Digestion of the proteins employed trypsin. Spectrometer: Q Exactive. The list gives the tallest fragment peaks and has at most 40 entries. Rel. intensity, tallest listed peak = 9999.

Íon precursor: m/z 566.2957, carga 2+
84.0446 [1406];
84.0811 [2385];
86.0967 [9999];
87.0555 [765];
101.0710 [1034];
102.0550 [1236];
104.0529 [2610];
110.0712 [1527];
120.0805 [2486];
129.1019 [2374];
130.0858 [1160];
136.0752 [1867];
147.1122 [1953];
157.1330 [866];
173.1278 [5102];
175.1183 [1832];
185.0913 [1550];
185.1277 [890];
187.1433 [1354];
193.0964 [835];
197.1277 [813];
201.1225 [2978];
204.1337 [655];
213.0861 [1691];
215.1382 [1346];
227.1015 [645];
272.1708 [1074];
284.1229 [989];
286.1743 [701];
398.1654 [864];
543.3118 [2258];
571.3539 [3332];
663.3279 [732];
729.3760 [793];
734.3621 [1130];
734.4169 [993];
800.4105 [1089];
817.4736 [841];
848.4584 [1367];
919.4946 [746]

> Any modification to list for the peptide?
Negative.

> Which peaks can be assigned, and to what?
175.1183 -> y1 +R; 571.3539 -> y5; 734.4169 -> y6 +Y; 848.4584 -> y7 +N; 919.4946 -> y8 +A; 213.0861 -> b2 +DP; 284.1229 -> b3 +A; 398.1654 -> b4 +N; 185.0913 -> a2; 86.0967 -> L/I immonium; 87.0555 -> N immonium; 136.0752 -> Y immonium

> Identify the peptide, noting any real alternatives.
DPANYPVSIR, 99%

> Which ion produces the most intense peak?
The peak at m/z 86.0967 is assigned to L/I immonium, which represents the immonium ion of leucine or isoleucine.

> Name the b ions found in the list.
b2, b3 and b4.

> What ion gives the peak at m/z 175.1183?
The peak at m/z 175.1183 is the ion y1, which here means the last residue (R), charge 1+.